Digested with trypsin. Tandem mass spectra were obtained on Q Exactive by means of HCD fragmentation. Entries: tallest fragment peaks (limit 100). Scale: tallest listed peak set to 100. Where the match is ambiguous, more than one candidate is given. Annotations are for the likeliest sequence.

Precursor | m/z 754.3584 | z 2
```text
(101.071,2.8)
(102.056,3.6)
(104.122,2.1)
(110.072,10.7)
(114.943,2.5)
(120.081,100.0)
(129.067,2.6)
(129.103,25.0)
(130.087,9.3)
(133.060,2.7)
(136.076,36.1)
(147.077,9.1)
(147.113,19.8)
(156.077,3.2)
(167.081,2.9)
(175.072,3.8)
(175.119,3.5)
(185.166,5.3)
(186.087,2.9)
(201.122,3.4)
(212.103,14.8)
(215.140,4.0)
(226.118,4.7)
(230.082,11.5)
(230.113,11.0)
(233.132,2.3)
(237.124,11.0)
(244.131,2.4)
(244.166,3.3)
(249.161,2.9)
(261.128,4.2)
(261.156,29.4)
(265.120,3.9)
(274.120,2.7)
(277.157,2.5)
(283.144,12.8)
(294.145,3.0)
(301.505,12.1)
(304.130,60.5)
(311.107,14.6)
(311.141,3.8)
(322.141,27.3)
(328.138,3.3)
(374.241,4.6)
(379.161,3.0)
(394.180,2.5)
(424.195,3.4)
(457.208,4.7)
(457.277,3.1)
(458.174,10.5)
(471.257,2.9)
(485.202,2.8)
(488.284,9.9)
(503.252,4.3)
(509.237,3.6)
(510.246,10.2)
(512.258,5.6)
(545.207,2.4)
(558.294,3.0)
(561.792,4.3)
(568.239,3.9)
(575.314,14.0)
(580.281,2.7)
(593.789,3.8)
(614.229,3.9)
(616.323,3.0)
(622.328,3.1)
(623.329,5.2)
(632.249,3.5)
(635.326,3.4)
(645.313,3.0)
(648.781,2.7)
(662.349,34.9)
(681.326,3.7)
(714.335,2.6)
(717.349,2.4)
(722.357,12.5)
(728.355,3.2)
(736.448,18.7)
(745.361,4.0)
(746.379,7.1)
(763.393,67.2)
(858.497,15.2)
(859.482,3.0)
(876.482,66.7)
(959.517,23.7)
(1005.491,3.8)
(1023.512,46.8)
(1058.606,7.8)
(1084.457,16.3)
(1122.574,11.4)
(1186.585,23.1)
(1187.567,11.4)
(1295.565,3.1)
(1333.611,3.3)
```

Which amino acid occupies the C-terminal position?
Lysine (K)

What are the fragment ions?
imm F	120.081
y1-H2O	129.103
y1-NH3	130.087
imm Y	136.076
a2	147.077
y1	147.113
b2	175.072
int LT	215.140
int M[Oxidation]L-CO	233.132
y2-NH3	244.131
int M[Oxidation]L	261.128
y2	261.156
int FY-CO	283.144
a3	294.145
b3-H2O	304.130
int YM[Oxidation]	311.107
int FY	311.141
b3	322.141
y3	374.241
a4	457.208
int FYM[Oxidation]	458.174
y4-NH3	471.257
b4	485.202
y4	488.284
y9-H2O^2	503.252
y9^2	512.258
int SFYM[Oxidation]	545.207
y5-NH3	558.294
y10-CH4SO^2	561.792
b5-CH4SO	568.239
y5	575.314
y10^2	593.789
b5-H2O	614.229
b5	632.249
y6-NH3	645.313
y6	662.349
b6-CH4SO	681.326
prec-CH4SO^2	722.357
prec-H2O^2	745.361
y7-NH3	746.379
y7	763.393
y8	876.482
y9-CH4SO	959.517
y9-H2O	1005.491
y9	1023.512
y10-CH4SO	1122.574
y10	1186.585

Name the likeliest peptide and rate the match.
SSFYM[Oxidation]LTSSNLNK, probability 0.99